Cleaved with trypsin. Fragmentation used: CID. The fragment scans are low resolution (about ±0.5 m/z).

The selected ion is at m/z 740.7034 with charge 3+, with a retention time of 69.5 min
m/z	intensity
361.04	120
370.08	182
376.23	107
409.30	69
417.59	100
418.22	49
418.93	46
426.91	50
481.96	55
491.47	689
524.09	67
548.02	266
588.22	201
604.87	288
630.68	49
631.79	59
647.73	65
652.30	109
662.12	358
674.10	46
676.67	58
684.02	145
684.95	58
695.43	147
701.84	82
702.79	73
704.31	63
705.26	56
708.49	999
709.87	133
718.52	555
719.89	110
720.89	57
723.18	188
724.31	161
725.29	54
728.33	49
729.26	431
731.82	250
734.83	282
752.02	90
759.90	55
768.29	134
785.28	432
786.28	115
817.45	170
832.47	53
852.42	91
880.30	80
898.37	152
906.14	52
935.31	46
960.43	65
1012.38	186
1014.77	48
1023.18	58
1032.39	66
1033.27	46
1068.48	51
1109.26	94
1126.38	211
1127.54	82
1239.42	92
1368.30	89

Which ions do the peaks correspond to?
{"409.30": "y3 +SFR", "524.09": "y4 +D", "785.28": "y6 +TC[+57.0215]", "898.37": "y7 +I", "1012.38": "y8 +N", "1126.38": "y9 +N", "1239.42": "y10 +I", "418.22": "b2 +[+229.1629]-ST", "652.30": "b4 +PH", "370.08": "b5^2 +S", "852.42": "b6 +I", "426.91": "b6^2", "491.47": "b7^2 +E", "548.02": "b8^2 +I", "604.87": "b9^2 +N", "662.12": "b10^2 +N", "718.52": "b11^2 +I", "880.30": "y7-H2O", "759.90": "b12-H2O^2", "709.87": "b11-NH3^2 or b11-H2O^2", "734.83": "parent-H2O^3", "786.28": "y6 isotope", "1127.54": "y9 isotope"}

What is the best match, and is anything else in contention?
1) [+229.1629]-STPHSIEINNITC[+57.0215]DSFR (prob. 99%)

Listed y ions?
y3, y4, y6, y7, y8, y9 and y10.

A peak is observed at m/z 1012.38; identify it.
m/z 1012.38 is assigned as y8, that is, the last 8 residues (NITCDSFR), charge 1+.

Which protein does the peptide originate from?
Phytanoyl-CoA hydroxylase-interacting protein (PHYHIP, Q92561, Homo sapiens), residues 5 to 21; number of other genes with the same peptide: 1.